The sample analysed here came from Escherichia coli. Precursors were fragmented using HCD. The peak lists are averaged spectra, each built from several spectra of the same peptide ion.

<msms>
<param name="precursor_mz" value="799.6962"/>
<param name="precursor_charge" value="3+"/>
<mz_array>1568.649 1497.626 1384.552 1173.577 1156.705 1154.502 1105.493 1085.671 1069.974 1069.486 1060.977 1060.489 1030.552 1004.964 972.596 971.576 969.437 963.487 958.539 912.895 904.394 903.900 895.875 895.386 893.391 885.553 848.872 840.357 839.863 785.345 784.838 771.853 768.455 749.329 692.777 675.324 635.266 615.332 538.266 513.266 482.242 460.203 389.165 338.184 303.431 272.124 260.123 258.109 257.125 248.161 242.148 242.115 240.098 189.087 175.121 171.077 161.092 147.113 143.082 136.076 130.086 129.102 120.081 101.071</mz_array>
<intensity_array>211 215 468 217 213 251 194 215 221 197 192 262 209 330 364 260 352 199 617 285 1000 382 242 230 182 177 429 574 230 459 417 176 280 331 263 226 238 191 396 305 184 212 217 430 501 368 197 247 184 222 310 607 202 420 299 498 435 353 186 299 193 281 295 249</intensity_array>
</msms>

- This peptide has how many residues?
  A total of 20 residues.

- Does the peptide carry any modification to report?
  Yes, the peptide has dioxidation on W15.

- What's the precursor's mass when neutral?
  2396.067 Da, obtained as 3 × (m/z − 1.00728).

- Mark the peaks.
  immonium Q at 101.071, immonium F at 120.081, immonium Y at 136.076, a2 at 161.092, b2-H2O at 171.077, y1 at 175.121, b2 at 189.087, b3-H2O at 242.115, internal-LQ at 242.148, internal-QQ at 257.125, b3 at 260.123, internal-AEA at 272.124, y2 at 338.184, b4 at 389.165, b5 at 460.203, y4 at 538.266, y9²⁺ at 635.266, y5 at 675.324, y10²⁺ at 692.777, y11²⁺ at 749.329, y12²⁺ at 784.838, y12²⁺ iso1 at 785.345, y13-H2O²⁺ at 839.863, y13-NH3²⁺ at 840.357, y13²⁺ at 848.872, y6 at 893.391, y14-H2O²⁺ at 903.900, y14-NH3²⁺ at 904.394, y14²⁺ at 912.895, y15²⁺ at 969.437, y16²⁺ at 1004.964, y17-H2O²⁺ at 1060.489, y17-NH3²⁺ at 1060.977, y17²⁺ at 1069.486, y17²⁺ iso1 at 1069.974, y8 at 1154.502, y10 at 1384.552, y11 at 1497.626, y12 at 1568.649

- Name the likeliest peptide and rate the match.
  TSAEALQQAIDDNFW(+31.99)HAEYR (99%)